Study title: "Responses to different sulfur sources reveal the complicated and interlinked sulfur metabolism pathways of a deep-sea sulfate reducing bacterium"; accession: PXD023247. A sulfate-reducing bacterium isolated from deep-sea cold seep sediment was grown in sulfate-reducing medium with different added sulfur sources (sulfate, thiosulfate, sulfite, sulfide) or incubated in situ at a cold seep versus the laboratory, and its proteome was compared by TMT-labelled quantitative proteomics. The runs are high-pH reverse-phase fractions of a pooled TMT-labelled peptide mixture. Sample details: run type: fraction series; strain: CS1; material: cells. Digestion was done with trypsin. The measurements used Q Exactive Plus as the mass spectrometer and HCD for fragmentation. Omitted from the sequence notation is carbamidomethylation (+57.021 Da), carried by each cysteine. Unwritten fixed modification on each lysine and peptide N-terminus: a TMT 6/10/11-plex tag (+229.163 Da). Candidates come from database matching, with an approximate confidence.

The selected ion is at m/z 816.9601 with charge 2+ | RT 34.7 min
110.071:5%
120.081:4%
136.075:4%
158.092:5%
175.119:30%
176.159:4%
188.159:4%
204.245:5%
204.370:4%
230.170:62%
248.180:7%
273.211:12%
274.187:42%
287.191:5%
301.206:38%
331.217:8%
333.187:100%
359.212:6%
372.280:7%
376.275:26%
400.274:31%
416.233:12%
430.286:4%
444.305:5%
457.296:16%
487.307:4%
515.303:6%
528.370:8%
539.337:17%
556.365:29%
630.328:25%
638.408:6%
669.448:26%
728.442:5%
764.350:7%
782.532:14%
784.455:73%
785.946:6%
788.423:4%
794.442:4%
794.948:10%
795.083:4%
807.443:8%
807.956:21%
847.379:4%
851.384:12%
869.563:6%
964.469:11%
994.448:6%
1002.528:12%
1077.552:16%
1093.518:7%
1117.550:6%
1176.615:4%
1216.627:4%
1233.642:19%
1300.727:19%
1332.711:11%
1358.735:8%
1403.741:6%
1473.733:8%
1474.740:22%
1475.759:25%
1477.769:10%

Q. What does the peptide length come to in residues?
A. It contains 15 residues.

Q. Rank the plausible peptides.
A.
1) AVGVILSGTGTDGTR	99%

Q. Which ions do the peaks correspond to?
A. 158.092: y1-NH3+, 175.119: y1+, 230.170: cleaved tag, 273.211: a1+, 301.206: b1+, 333.187: y3+, 372.280: a2+, 400.274: b2+, 457.296: b3+, 528.370: a4+, 556.365: b4+, 669.448: b5+, 764.350: y8+, 782.532: b6+, 807.956: prec-H2O++, 851.384: y9+, 869.563: b7+, 964.469: y10+, 1077.552: y11+, 1176.615: y12+, 1233.642: y13+, 1300.727: b12+, 1332.711: y14+

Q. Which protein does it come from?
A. PAS domain S-box protein (E8L03_00310, A0ABX6ND12), residues 143 to 157 (not unique: other genes encoding it, 1).

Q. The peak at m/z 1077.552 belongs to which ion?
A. The signal at m/z 1077.552 is annotated y11+: the last 11 residues (ILSGTGTDGTR), charge 1+.